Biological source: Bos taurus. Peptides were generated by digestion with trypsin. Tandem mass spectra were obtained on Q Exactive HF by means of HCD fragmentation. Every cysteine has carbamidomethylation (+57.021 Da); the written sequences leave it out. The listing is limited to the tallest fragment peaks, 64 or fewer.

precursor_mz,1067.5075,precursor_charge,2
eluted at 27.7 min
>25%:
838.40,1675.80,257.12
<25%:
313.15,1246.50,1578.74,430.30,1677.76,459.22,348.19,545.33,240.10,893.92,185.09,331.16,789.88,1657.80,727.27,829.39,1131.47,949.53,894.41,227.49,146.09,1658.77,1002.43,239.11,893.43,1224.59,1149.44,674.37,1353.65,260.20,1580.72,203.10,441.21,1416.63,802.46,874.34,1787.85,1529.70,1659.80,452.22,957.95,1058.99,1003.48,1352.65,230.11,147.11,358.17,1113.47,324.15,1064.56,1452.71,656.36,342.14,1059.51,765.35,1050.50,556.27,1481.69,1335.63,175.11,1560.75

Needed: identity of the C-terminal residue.
Lysine, written K.

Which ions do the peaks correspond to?
147.11 (y(1) +K), 260.20 (y(2) +L), 430.30 (y(4) +GL), 545.33 (y(5) +N(deam)), 674.37 (y(6) +E), 802.46 (y(7) +K), 949.53 (y(8) +F), 1064.56 (y(9) +D), 1224.59 (y(10) +C), 1352.65 (y(11) +Q), 1481.69 (y(12) +E), 1578.74 (y(13) +P), 789.88 (y(13) 2+), 1675.80 (y(14) +P), 838.40 (y(14) 2+), 203.10 (b(2) +TT), 331.16 (b(3) +Q), 459.22 (b(4) +Q), 556.27 (b(5) +P), 656.36 (y(6)-H2O), 1335.63 (y(11)-NH3), 1560.75 (y(13)-H2O), 1657.80 (y(14)-H2O), 1658.77 (y(14)-NH3), 829.39 (y(14)-H2O 2+), 893.43 (y(15)-H2O 2+), 893.92 (y(15)-NH3 2+), 957.95 (y(16)-NH3 2+), 185.09 (b(2)-H2O), 313.15 (b(3)-H2O), 441.21 (b(4)-H2O), 175.11 (a(2)), 1058.99 (p-NH3 2+), 230.11 (TQ internal), 257.12 (QQ internal), 324.15 (PPE internal), 358.17 (TQQ internal), 452.22 (QPPE internal), 727.27 (PPEQCD internal), 1353.65 (y(11) isotope)

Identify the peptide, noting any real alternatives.
TTQQPPEQCDFKEN(deam)GLLK, 0.99

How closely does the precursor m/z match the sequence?
From the calculated m/z, 1067.5097, an error of -2.1 ppm follows.

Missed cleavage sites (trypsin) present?
Total missed: 1 (after K12).

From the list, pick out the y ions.
y1, y2, y4, y5, y6, y7, y8, y9, y10, y11, y12, y13 and y14.

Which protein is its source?
Cathelicidin-1 (CATHL1, P22226), residues 88 to 105.